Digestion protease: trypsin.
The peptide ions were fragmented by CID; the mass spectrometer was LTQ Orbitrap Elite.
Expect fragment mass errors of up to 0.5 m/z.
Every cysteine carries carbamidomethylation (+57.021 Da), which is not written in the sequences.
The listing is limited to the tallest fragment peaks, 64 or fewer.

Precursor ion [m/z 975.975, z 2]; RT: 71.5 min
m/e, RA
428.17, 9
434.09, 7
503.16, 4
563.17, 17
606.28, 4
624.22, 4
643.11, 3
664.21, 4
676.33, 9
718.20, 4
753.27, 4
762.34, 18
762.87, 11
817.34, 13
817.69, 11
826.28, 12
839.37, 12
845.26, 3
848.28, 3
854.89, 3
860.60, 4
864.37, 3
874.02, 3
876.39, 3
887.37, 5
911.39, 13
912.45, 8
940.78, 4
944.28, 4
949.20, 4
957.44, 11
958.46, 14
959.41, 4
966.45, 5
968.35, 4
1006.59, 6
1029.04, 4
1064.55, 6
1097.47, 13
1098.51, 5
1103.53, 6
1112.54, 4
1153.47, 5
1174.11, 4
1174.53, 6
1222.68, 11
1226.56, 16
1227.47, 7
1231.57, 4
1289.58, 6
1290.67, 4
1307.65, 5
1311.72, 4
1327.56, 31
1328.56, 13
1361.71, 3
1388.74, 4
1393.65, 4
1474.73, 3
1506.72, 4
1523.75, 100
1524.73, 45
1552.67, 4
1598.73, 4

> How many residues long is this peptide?
16 residues.

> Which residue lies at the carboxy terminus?
Arginine, written R.

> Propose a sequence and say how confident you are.
  LSVQPVTEEEYLEVCR	secure, 99%

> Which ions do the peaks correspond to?
b4 428.17, y3 434.09, y4 563.17, b6-H2O 606.28, b6 624.22, y5 676.33, y12^2+ 762.34, y13-H2O^2+ 817.34, y13^2+ 826.28, y6 839.37, b9-NH3 966.45, y7 968.35, y8 1097.47, y8 iso1 1098.51, b10 1112.54, y9 1226.56, y9 iso1 1227.47, y10 1327.56, y10 iso1 1328.56, b12 1388.74, y12-NH3 1506.72, y12 1523.75, y12 iso1 1524.73, b14-H2O 1598.73

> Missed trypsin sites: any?
There are none.

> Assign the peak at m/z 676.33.
That peak, m/z 676.33, is y5: the last 5 residues (LEVCR), charge 1+.

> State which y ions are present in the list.
y3, y4, y5, y6, y7, y8, y9, y10, y12 and y13.